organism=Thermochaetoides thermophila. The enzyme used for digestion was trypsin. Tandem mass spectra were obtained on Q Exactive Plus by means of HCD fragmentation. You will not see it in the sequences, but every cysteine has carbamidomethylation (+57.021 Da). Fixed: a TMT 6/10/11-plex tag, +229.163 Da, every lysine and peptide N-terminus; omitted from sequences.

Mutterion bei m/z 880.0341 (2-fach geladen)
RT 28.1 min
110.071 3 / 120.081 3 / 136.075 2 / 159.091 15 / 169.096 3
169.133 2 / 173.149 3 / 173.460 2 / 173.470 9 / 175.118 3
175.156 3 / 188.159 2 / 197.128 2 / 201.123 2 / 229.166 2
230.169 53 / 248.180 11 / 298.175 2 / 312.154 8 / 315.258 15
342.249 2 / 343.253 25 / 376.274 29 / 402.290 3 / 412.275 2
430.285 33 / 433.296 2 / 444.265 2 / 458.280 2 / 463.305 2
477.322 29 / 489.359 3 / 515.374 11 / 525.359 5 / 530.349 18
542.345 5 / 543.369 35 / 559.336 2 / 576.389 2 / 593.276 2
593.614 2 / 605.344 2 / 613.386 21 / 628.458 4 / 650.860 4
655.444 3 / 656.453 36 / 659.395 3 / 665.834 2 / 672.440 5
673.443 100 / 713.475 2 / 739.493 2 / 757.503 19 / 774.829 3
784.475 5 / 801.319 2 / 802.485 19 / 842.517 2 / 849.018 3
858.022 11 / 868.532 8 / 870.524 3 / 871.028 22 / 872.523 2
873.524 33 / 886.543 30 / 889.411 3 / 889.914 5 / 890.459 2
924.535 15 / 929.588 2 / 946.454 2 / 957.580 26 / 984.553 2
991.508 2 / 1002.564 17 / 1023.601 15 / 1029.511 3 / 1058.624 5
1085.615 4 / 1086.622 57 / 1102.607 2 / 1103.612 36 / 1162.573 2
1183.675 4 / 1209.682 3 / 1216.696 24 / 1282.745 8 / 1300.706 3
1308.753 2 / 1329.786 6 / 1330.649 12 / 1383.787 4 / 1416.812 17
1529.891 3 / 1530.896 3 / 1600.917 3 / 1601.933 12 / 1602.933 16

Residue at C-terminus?
It is lysine (K).

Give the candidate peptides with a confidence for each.
LSILTEAEPVTK
Confidence in the match: near certain, 99%

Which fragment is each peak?
ion	m/z
internal-PV-CO	169.133
internal-PV	197.128
internal-SI	201.123
cleaved tag	230.169
internal-PVT	298.175
a1	315.258
b1	343.253
y1	376.274
a2	402.290
b2-H2O	412.275
b2	430.285
y2	477.322
a3	515.374
b3-H2O	525.359
b3	543.369
y3	576.389
a4	628.458
b4	656.453
y4	673.443
b5-H2O	739.493
b5	757.503
y5-H2O	784.475
y5	802.485
b6-H2O	868.532
precursor-H2O++	871.028
y6	873.524
b6	886.543
a7	929.588
b7	957.580
y7-H2O	984.553
y7	1002.564
a8	1058.624
b8	1086.622
y8	1103.612
b9	1183.675
y9	1216.696
b10	1282.745
y10	1329.786
b11	1383.787
y11	1416.812

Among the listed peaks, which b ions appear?
b1, b2, b3, b4, b5, b6, b7, b8, b9, b10 and b11.

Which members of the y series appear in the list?
y1, y2, y3, y4, y5, y6, y7, y8, y9, y10 and y11.